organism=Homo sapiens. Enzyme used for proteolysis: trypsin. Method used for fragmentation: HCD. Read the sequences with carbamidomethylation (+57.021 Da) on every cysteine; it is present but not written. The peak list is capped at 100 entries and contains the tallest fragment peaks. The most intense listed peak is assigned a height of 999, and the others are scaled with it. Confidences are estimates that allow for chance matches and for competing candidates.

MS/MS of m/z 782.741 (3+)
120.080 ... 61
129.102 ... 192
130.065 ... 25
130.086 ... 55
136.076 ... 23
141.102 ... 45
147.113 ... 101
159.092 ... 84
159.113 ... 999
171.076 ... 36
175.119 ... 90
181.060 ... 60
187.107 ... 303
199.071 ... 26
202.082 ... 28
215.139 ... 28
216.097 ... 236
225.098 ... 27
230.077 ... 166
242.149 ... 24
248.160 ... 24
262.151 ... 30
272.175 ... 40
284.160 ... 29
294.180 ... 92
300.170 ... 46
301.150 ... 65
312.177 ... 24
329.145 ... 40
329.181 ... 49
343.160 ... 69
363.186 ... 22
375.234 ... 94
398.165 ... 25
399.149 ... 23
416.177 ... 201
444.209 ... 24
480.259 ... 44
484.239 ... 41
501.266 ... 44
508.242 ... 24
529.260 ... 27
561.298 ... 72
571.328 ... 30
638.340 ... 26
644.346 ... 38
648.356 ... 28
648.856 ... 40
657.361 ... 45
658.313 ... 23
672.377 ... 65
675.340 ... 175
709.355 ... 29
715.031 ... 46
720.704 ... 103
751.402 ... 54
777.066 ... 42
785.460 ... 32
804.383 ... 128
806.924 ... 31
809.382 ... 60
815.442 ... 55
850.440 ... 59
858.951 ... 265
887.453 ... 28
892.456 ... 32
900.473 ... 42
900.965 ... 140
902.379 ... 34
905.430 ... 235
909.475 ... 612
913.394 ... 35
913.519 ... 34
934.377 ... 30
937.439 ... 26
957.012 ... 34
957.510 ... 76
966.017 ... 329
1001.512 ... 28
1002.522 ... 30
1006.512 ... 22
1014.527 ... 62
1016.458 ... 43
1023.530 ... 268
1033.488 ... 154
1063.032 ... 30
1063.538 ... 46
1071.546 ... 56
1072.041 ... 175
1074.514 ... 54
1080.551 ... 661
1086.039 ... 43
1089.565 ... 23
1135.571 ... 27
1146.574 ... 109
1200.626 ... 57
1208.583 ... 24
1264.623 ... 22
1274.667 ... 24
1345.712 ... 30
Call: SVNDLTSQRAKLQTENGELSR
Reliability: firm, 99%
Next best: -
Chemical formula: C95H164N32O37 | Calculated monoisotopic mass: 2345.1935 Da | Cleavages seen: 18 of 20 | From protein: Myosin-7 (MYH7, P12883) | Protein positions: 1269-1289 | Protein's organism: Homo sapiens
Fragment assignments: a2+ = 159.113, y1+ = 175.119, b2+ = 187.107, int(ND-CO) = 202.082, int(LT) = 215.139, int(SQ) = 216.097, int(ND) = 230.077, int(LQ) = 242.149, y2+ = 262.151, b3+ = 301.150, int(VND) = 329.145, int(NDL) = 343.160, y3+ = 375.234, b4-H2O+ = 398.165, b4-NH3+ = 399.149, b4+ = 416.177, y8-H2O++ = 444.209, a5+ = 501.266, y9-H2O++ = 508.242, b5+ = 529.260, y5+ = 561.298, b12-H2O++ = 648.356, b12-H2O++ isotope = 648.856, b12++ = 657.361, y6-NH3+ = 658.313, y6+ = 675.340, y19+++ = 720.704, y13++ = 751.402, prec-NH3+++ = 777.066, y7+ = 804.383, y14-NH3++ = 806.924, y14++ = 815.442, y15-NH3++ = 850.440, y15++ = 858.951, y16-H2O++ = 900.473, y16-NH3++ = 900.965, y8+ = 905.430, y16++ = 909.475, y17-H2O++ = 957.012, y17-NH3++ = 957.510, y17++ = 966.017, y18-H2O++ = 1014.527, y9-NH3+ = 1016.458, y18++ = 1023.530, y9+ = 1033.488, y19-H2O++ = 1071.546, y19-NH3++ = 1072.041, y19++ = 1080.551, y10+ = 1146.574, b11+ = 1200.626, y11+ = 1274.667, y12+ = 1345.712